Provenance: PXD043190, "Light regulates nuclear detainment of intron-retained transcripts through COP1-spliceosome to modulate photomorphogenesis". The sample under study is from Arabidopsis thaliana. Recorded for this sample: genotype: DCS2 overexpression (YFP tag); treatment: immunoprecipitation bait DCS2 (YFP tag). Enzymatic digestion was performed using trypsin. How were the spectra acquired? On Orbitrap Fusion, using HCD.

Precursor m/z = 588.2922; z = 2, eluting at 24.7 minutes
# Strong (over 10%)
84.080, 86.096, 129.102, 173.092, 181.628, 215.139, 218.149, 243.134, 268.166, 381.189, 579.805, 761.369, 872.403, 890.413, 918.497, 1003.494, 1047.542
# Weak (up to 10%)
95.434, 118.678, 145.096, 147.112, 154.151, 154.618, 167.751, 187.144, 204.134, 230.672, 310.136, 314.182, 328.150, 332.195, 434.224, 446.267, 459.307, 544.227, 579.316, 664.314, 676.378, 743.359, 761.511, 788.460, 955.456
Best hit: ATLEPTESEAK (confidence 99%)
Matched intensity: 73%
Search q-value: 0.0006
Neutral mass: 1174.570 Da
Cleavage: one end was not made by the enzyme
Identified fragments:
147.112	y1
218.149	y2
434.224	y4
664.314	y6
761.369	y7
381.189	y7++
890.413	y8
1003.494	y9
173.092	b2
129.102	y1-H2O
743.359	y7-H2O
872.403	y8-H2O
268.166	b3-H2O
145.096	a2
187.144	TL-CO internal
215.139	TL internal
243.134	LE internal
328.150	EPT internal
544.227	PTESE internal
84.080	immonium K-NH3
86.096	immonium L/I